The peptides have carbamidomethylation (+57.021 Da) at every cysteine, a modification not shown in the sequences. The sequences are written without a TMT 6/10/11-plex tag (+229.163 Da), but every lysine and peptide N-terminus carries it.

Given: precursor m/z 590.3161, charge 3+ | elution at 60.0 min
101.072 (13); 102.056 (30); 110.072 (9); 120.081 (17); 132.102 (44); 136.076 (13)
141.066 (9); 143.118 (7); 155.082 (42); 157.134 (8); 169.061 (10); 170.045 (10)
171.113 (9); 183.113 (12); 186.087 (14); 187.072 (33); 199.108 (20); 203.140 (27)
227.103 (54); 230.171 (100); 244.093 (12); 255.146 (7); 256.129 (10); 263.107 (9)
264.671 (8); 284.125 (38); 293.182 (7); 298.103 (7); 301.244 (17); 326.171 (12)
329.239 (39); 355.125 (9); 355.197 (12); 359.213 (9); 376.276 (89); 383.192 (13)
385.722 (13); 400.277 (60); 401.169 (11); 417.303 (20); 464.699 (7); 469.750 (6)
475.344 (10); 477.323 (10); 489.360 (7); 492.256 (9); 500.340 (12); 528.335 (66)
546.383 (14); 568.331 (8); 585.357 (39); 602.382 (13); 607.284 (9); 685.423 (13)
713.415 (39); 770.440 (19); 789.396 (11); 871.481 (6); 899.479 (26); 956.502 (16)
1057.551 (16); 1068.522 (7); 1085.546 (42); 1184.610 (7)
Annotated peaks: 101.072 -> immonium Q, 102.056 -> immonium E, 132.102 -> y1, 203.140 -> y2, 230.171 -> intact tag, 244.093 -> internal GEG, 284.125 -> internal GPE, 301.244 -> a1, 326.171 -> internal PEV, 329.239 -> b1, 383.192 -> internal EVGP, 400.277 -> b2, 500.340 -> a3, 528.335 -> b3, 568.331 -> b4-17, 585.357 -> b4, 685.423 -> a5, 713.415 -> b5, 770.440 -> b6, 871.481 -> a7, 899.479 -> b7, 956.502 -> b8, 1057.551 -> a9, 1068.522 -> b9-17, 1085.546 -> b9, 1184.610 -> b10
Match: VAQGQGEGEVGPEVAL
ID confidence: 0.99
Modified residues: only the fixed ones
Chemical formula: C73[13C]4H126N19[15N]O27
Theoretical neutral mass: 1767.9206 Da
Explained intensity: 56%
Bond coverage: 12 of 15
Source protein: NADH dehydrogenase [ubiquinone] 1 beta subcomplex subunit 7 (Ndufb7, Q9CR61)
Residues: 122-137
Measured neutral mass: 1767.926 Da
Order taken from the database: G11-V14

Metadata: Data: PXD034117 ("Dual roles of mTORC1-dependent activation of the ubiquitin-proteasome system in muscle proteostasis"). Species sampled: Mus musculus. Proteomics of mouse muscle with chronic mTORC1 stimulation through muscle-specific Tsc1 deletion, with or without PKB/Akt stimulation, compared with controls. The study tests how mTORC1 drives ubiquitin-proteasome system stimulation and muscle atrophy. Conditions of this sample: material: skeletal muscle. Enzyme: trypsin. MS/MS acquired on Q Exactive HF.